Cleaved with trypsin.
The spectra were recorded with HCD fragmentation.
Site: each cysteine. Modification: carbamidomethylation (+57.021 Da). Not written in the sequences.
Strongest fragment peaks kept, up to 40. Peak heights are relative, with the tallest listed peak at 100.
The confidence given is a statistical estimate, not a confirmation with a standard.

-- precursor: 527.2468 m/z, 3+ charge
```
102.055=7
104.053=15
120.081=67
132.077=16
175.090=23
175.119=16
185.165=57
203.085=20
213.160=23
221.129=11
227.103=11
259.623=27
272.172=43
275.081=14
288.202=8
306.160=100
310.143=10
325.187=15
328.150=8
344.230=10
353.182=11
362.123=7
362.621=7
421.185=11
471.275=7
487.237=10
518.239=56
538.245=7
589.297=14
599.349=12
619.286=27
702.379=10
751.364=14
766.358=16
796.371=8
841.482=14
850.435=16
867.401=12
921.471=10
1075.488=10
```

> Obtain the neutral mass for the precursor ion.
The calculation (m/z − 1.00728) × 3 returns 1578.719 Da.

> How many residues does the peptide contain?
Residues: 13.

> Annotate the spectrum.
y2 = 306.160, Imm-F = 120.081, a2 = 185.165, y4 = 518.239, y5 = 619.286, y4++ = 259.623, b2 = 213.160, y1 = 175.119, y6 = 766.358, Imm-M = 104.053, internal NC = 275.081, y7 = 867.401, y3 = 421.185, internal PE = 227.103, y5++ = 310.143, b4 = 487.237, y9-H2O = 1075.488, b7-H2O = 796.371, internal PET = 328.150, y9-H2O++ = 538.245, Imm-E = 102.055

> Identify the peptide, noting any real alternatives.
LVNCPETFTPDMR (confidence 99%)

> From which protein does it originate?
Pyruvate dehydrogenase phosphatase regulatory subunit, mitochondrial (PDPR, Q8NCN5), residues 354 to 366.